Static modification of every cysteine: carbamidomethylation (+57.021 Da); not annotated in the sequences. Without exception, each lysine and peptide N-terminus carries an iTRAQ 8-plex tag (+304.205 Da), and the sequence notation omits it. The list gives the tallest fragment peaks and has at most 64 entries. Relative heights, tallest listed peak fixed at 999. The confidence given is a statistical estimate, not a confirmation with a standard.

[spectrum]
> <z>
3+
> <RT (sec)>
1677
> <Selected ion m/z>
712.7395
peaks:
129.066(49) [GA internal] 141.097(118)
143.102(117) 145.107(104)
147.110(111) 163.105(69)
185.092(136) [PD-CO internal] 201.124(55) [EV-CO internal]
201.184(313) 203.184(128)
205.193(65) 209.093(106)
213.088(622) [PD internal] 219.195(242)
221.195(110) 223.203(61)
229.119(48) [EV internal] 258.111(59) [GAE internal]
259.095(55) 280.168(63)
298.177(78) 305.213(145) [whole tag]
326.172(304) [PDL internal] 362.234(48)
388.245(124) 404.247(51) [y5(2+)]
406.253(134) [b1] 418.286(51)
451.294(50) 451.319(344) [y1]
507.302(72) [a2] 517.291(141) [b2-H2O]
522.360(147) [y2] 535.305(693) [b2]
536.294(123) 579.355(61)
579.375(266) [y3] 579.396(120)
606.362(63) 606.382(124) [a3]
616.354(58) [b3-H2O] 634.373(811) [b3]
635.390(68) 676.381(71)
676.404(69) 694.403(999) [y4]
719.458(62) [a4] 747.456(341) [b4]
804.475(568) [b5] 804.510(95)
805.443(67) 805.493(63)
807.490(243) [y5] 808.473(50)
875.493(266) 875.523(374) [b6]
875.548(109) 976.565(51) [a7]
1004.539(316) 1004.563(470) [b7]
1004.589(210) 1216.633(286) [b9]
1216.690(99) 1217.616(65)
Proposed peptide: TEVLGAEPDLLN[+0.9840]GAK - confident, 99%
Modified residues: deamidation on N12
Theoretical neutral mass: 2135.1935 Da
Precursor mass error: +1.5 ppm
Intensity explained: 66%
Bond coverage: 13 of 14
From protein: GST C-terminal domain-containing protein (Ahy_B04g070758, A0A444ZJ26)
Position in protein: 96-110
Protein's organism: Arachis hypogaea
Measured neutral mass: 2135.197 Da

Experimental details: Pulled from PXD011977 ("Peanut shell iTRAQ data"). The specimen is from Arachis hypogaea. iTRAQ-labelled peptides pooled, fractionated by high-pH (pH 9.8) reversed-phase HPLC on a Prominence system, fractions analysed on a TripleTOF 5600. Conditions of this sample: run type: fraction series; material: shell; extract: high-pH reversed-phase peptide fraction; itraq channels: mixed treatment conditions. The proteins underwent trypsin digestion. Spectra were acquired on TripleTOF 5600.